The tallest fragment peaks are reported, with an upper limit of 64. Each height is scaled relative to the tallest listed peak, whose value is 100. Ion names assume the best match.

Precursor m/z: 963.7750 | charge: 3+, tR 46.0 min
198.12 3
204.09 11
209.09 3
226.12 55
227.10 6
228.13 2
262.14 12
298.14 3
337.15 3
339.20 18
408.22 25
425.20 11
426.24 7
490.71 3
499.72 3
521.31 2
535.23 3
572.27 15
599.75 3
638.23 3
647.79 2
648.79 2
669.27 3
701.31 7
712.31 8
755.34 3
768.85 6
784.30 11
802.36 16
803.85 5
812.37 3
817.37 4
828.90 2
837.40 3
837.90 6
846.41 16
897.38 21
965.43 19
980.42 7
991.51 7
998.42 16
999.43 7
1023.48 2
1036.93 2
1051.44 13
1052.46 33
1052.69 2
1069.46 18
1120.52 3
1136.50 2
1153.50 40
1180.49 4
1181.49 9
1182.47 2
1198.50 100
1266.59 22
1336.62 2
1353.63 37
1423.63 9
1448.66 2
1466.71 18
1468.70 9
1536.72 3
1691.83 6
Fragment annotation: 1198.50 (b10), 226.12 (PQ internal), 1153.50 (y9), 1353.63 (y11), 1052.46 (y8), 1266.59 (y10), 897.38 (b7), 965.43 (y7), 1069.46 (b9), 1466.71 (y12), 339.20 (PQL internal), 802.36 (y6), 998.42 (b8), 846.41 (y14 2+), 572.27 (y4), 1051.44 (b9-H2O), 262.14 (y2), 784.30 (b6), 425.20 (y3), 1423.63 (b12), 712.31 (b12 2+), 980.42 (b8-H2O), 426.24 (PQLS internal), 701.31 (y5), 837.90 (y14-NH3 2+), 1691.83 (y14), 768.85 (b13 2+), 227.10 (EP internal), 803.85 (b14-NH3 2+), 1180.49 (b10-H2O), 209.09 (EP-H2O internal), 669.27 (b5), 198.12 (PQ-CO internal), 490.71 (b8-H2O 2+), 535.23 (b9 2+), 599.75 (b10 2+), 812.37 (b14 2+), 499.72 (b8 2+), 837.40 (y14-H2O 2+), 298.14 (AEP internal)
Best match: C(+57.02)EIEHDITAEPQLSLTSYTEFYDK, probability 0.99
Mods: carbamidomethylation on C1
Chemical formula: C127H189N29O46S
Monoisotopic mass: 2888.3062 Da
Precursor error: -1.1 ppm
Cleavages seen: 17 of 23
Organism: Nezara viridula
Neutral mass: 2888.303 Da
Stretches of unproven order: C1-H5, P11-Q12, D23-K24

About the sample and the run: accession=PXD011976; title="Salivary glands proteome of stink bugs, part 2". The sample was sourced from Nezara viridula. Experimental condition: material: salivary glands; sex and stage: mature female; extract: soluble protein extract, trypsin digest. The peptides come from proteins digested with trypsin. The experiment used Q Exactive Plus as its mass spectrometer.